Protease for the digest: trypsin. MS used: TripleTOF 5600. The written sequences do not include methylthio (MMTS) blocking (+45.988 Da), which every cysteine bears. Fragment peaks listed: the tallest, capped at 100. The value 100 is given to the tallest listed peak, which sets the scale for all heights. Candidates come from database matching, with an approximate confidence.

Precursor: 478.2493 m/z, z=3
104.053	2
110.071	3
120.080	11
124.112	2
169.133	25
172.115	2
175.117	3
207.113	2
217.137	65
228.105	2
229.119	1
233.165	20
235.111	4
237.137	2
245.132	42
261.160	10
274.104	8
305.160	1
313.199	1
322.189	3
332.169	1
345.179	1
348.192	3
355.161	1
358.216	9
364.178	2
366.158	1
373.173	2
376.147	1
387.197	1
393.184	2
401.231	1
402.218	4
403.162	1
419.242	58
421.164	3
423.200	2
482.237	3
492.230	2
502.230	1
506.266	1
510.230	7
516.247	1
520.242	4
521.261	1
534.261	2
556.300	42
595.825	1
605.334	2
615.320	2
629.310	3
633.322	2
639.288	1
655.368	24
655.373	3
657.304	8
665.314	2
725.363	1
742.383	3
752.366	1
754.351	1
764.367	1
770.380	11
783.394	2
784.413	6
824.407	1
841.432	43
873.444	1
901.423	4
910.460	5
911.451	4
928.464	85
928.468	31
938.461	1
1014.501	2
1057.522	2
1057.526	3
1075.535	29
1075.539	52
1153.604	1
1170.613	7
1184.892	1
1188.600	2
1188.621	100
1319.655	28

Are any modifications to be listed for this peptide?
Negative.

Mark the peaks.
175.12 y1; 322.19 y2; 419.24 y3; 556.30 y4; 655.37 y5; 784.41 y6; 841.43 y7; 928.46 y8; 1075.54 y9; 1188.62 y10; 1319.66 y11; 245.13 b2; 358.22 b3; 1014.50 b9; 305.16 y2-NH3; 401.23 y3-H2O; 402.22 y3-NH3; 824.41 y7-NH3; 910.46 y8-H2O; 1057.52 y9-H2O; 1170.61 y10-H2O; 217.14 a2; 229.12 internal EV; 233.17 internal LF-CO; 237.14 internal VH; 261.16 internal LF; 274.10 internal SGE; 348.19 internal LFS; 373.17 internal SGEV; 423.20 internal GEVH; 104.05 immonium M; 110.07 immonium H; 120.08 immonium F

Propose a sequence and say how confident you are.
IMLFSGEVHPFR
Certainty: very strong

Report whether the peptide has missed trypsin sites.
Zero.